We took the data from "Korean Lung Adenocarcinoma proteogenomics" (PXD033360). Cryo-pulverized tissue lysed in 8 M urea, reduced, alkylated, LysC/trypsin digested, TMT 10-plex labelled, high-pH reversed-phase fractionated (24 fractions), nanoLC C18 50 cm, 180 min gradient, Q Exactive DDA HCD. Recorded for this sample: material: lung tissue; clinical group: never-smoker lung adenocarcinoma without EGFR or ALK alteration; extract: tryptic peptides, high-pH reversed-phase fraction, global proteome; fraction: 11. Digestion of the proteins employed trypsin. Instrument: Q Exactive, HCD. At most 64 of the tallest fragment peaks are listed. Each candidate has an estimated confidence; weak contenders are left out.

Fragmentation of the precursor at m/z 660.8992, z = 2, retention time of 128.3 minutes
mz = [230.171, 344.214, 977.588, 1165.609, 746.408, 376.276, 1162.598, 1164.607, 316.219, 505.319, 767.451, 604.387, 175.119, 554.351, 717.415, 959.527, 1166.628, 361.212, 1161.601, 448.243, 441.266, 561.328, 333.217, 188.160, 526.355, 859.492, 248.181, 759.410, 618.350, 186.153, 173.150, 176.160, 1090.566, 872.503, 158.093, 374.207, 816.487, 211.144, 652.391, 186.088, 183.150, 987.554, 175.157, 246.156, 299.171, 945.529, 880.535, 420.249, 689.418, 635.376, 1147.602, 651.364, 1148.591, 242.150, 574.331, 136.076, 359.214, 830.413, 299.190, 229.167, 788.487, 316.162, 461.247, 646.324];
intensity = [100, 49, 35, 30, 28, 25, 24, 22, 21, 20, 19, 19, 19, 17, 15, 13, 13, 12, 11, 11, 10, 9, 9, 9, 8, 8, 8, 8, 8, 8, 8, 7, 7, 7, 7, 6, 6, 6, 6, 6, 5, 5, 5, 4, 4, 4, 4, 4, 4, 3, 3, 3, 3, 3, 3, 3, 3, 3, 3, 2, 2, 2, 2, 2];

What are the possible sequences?
[+229.1629]-NPLYVEK[+229.1629]
Probability correct: 99%
Competing matches: none

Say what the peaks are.
136.076 = immonium Y, 230.171 = cleaved tag, 316.219 = a1, 344.214 = b1, 374.207 = internal PLY, 376.276 = y1, 441.266 = b2, 505.319 = y2, 526.355 = a3, 554.351 = b3, 604.387 = y3, 652.391 = p-NH3^2, 689.418 = a4, 717.415 = b4, 767.451 = y4, 788.487 = a5, 816.487 = b5, 880.535 = y5, 945.529 = b6, 977.588 = y6

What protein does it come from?
Myotubularin-related protein 12 (MTMR12, Q9C0I1), residues 538 to 544.

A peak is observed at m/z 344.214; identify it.
The peak at m/z 344.214 is the ion b1, which here means the first residue (N), charge 1+.

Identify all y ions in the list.
y1, y2, y3, y4, y5 and y6.